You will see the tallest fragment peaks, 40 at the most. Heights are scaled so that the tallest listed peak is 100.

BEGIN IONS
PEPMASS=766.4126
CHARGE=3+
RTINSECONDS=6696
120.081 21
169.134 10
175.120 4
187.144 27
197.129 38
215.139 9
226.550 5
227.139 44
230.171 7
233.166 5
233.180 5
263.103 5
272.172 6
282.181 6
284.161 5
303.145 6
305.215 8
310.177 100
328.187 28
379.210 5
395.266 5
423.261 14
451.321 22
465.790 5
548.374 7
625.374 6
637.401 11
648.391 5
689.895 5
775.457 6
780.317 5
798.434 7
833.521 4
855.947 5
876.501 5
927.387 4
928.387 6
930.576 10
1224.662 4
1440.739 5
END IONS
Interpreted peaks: y1+ +K(+304.21) at 451.321 | y2+ +W at 637.401 | y4+ +PV at 833.521 | y5+ +P at 930.576 | y5++ at 465.790 | y7++ +YR at 625.374 | y8++ +E at 689.895 | b2+ +(+42.01)-AL at 227.139 | b3+ +T at 328.187 | b3-H2O+ at 310.177 | b4-H2O+ at 423.261 | internal PV-CO at 169.134 | internal LT-CO at 187.144 | internal PV at 197.129 | internal LT at 215.139 | internal FD at 263.103 | immonium F at 120.081 | intact tag at 305.215
Top hit: (+42.01)-ALTLFDTDEYRPPVWK(+304.21) (99%)
Theoretical neutral mass: 2296.2064 Da | Precursor error: +4.2 ppm | Share of listed intensity explained: 75% | Bond coverage: 8 of 15 | Residues whose order the peaks leave open: A1-L2, L4-D8, Y10-R11, P13-V14

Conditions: In terms of species, the sample is from Rattus norvegicus. Conditions of this sample: material: whole brain. Digestion of the proteins employed trypsin. Run on Orbitrap Fusion, fragmented with HCD.